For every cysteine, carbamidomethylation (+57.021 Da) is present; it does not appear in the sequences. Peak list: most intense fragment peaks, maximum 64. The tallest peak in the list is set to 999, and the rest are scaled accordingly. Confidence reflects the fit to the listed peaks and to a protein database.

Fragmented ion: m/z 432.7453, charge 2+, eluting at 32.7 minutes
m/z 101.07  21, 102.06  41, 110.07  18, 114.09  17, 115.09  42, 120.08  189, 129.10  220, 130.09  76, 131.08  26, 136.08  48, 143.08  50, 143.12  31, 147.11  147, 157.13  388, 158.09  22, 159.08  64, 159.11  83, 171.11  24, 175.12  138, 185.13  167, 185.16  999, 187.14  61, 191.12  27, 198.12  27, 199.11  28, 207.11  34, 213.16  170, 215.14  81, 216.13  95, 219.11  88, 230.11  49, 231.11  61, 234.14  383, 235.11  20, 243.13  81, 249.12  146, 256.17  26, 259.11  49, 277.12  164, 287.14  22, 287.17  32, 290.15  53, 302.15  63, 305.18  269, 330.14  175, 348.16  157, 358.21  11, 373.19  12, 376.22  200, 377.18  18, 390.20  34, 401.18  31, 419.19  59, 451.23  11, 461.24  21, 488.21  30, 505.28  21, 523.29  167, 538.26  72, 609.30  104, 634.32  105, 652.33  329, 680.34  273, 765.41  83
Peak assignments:
m/z 102.06: imm. E
m/z 115.09: int. AA-CO
m/z 120.08: imm. F
m/z 129.10: y1-H2O
m/z 130.09: y1-NH3
m/z 131.08: int. AS-CO
m/z 143.08: int. AA
m/z 147.11: y1
m/z 159.08: int. AS
m/z 185.16: a2
m/z 191.12: int. FA-CO
m/z 213.16: b2
m/z 215.14: int. IE-CO
m/z 216.13: y2-H2O
m/z 219.11: int. FA
m/z 230.11: int. AAS
m/z 234.14: y2
m/z 243.13: int. IE
m/z 249.12: int. EF-CO
m/z 259.11: int. EF-H2O
m/z 277.12: int. EF
m/z 287.17: y3-H2O
m/z 290.15: int. FAA
m/z 305.18: y3
m/z 330.14: int. EFA-H2O
m/z 348.16: int. EFA
m/z 358.21: y4-H2O
m/z 376.22: y4
m/z 377.18: int. FAAS
m/z 390.20: int. IEF
m/z 419.19: int. EFAA
m/z 461.24: int. IEFA
m/z 505.28: y5-H2O
m/z 523.29: y5
m/z 634.32: y6-H2O
m/z 652.33: y6
m/z 765.41: y7
Best hit: VIEFAASK
How sure: 99%
Runners-up: none found
PTMs: none; Elemental formula: C40H65N9O12; Calculated monoisotopic mass: 863.4753 Da; Mass error: +0.9 ppm; Cleavages seen: 7 of 7; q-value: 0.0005; Measured neutral mass: 863.476 Da

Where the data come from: The sample comes from Synechococcus elongatus PCC 7942 = FACHB-805. Sample details: strain: PCC 7942; material: isolated thylakoid membranes; genotype: wild type; medium: BG11; treatment: growth light (40 µmol photons m-2 s-1); time: 14 days. Protein cleavage by trypsin. Spectra were acquired on Q Exactive.